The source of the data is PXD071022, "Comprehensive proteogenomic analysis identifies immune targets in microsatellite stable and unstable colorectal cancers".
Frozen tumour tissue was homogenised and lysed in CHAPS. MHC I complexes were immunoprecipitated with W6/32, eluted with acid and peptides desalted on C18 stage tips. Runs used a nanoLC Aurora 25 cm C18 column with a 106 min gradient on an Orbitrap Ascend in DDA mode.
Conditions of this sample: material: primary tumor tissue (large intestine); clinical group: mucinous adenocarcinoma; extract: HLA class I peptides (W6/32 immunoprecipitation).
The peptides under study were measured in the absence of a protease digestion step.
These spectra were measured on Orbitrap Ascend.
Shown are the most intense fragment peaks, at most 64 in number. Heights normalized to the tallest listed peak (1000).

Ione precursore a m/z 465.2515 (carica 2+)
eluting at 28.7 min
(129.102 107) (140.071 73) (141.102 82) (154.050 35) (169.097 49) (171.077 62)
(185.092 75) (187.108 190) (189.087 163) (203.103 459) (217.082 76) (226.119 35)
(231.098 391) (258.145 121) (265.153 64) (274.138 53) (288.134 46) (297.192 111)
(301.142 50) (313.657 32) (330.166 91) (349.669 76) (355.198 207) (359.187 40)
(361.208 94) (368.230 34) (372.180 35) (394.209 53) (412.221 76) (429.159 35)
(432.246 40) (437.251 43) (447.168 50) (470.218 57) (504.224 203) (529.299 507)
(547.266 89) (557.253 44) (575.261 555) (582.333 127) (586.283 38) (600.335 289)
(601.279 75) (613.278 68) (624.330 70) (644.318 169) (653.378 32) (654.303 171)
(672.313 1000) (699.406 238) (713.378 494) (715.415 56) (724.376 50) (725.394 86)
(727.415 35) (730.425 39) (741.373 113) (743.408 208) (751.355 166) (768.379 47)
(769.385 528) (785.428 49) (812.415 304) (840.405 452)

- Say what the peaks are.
  203.103 a2, 231.098 b2, 265.153 y5++, 297.192 internal PAK, 330.166 b3, 361.208 y3, 368.230 internal APAK, 412.221 internal PAKD, 432.246 y4, 529.299 y5, 600.335 y6, 699.406 y7, 812.415 b8

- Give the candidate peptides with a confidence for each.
  TEVAPAKDV
Certainty: high
Not ruled out: none found
Another precursor seems to contribute: SEMRAPPAA (2+), giving 217.082 b2, 258.145 y3, 355.198 y4, 504.224 b4, 575.261 b5, 582.333 y6, 672.313 b6, 713.378 y7, 840.405 b8